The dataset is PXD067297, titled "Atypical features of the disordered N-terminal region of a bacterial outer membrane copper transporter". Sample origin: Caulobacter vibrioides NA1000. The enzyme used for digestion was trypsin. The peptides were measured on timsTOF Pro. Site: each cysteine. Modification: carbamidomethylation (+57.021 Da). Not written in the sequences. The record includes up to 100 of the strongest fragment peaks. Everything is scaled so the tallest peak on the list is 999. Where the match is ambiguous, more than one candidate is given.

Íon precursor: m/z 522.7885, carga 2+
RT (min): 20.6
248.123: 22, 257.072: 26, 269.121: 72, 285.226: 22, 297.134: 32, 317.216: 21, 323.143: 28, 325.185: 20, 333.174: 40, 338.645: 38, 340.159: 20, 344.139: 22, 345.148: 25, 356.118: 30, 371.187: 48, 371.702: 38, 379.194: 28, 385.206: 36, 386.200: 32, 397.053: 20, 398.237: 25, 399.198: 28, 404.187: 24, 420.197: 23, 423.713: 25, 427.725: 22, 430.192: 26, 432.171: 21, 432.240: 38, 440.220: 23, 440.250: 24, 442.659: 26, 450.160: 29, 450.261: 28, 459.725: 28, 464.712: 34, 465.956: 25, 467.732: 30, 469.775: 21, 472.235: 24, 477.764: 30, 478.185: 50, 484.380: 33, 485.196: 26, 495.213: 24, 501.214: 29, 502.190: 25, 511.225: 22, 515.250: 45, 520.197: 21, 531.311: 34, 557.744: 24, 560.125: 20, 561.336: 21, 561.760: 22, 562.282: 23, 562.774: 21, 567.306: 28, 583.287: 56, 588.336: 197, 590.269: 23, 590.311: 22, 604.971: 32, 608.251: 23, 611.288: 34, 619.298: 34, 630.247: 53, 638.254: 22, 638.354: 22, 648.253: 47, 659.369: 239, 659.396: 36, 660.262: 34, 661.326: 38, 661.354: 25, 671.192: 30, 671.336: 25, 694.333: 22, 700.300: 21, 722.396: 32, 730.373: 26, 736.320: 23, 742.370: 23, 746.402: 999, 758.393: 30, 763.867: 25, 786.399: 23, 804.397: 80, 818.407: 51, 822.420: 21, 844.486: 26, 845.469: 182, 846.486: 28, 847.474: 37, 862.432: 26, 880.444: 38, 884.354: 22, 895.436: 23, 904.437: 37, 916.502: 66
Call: AGAVSAGVDVAK
Posterior probability: 0.99
Precursor mass error: +1.3 ppm | Bond coverage: 8 of 11 | Organism: Caulobacter vibrioides | Measured neutral mass: 1043.562 Da | Cleavage: one end was not made by the enzyme | Residues whose order the peaks leave open: A1-G2, V10-K12
Ions assigned: {"317.216": "y3", "432.240": "y4", "531.311": "y5", "588.336": "y6", "659.369": "y7", "746.402": "y8", "845.469": "y9", "916.502": "y10", "386.200": "b5", "880.444": "b11-H2O", "385.206": "int VDVA"}